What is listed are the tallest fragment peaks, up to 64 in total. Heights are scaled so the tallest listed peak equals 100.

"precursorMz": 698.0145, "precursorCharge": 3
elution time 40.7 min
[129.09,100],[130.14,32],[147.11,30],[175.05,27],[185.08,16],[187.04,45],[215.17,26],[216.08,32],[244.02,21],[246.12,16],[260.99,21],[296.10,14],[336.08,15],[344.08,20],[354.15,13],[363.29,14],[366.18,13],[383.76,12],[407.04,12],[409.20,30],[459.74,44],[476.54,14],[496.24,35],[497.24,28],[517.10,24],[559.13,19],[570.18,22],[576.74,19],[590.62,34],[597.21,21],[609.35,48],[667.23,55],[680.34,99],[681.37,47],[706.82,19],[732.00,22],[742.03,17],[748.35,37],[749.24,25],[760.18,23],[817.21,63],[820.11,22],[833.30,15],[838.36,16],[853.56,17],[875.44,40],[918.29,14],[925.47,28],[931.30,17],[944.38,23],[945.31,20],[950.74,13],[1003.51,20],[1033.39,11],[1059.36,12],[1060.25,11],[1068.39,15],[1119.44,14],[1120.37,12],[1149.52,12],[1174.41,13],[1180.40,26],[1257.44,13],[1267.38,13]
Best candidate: SGVTDHYALDDTHALHLAR
Assignment confidence: 0.99
PTMs: none
Chemical formula: C90H138N28O30
Precursor mass error: +4.0 ppm
Matched intensity: 45%
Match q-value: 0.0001
Precursor neutral mass: 2091.022 Da
Residues whose order the peaks leave open: S1-V3, T4-D5, A8-L9, H16-L17
What each peak is: 175.05 [y1 +R], 246.12 [y2 +A], 496.24 [y4 +HL], 609.35 [y5 +L], 680.34 [y6 +A], 409.20 [y7^2 +H], 459.74 [y8^2 +T], 1033.39 [y9 +D], 517.10 [y9^2], 383.76 [y10^3 +D], 667.23 [y12^2 +AL], 748.35 [y13^2 +Y], 817.21 [y14^2 +H], 244.02 [b3 +SGV], 597.21 [b6 +TDH], 760.18 [b7 +Y], 944.38 [b9 +AL], 1059.36 [b10 +D], 1174.41 [b11 +D], 706.82 [b13^2 +TH], 1257.44 [b12-H2O], 216.08 [a3], 681.37 [y6 iso1]

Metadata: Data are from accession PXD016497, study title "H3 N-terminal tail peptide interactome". The biological material was derived from Xenopus laevis. Experimental condition: material: egg extract; extract: biotinylated H3.3 N-terminal tail peptide pull-down, streptavidin beads. The peptides come from proteins digested with trypsin. For these measurements the instrument was Orbitrap Fusion and fragmentation was done by HCD. MS2 resolution: low (0.5 m/z tolerance).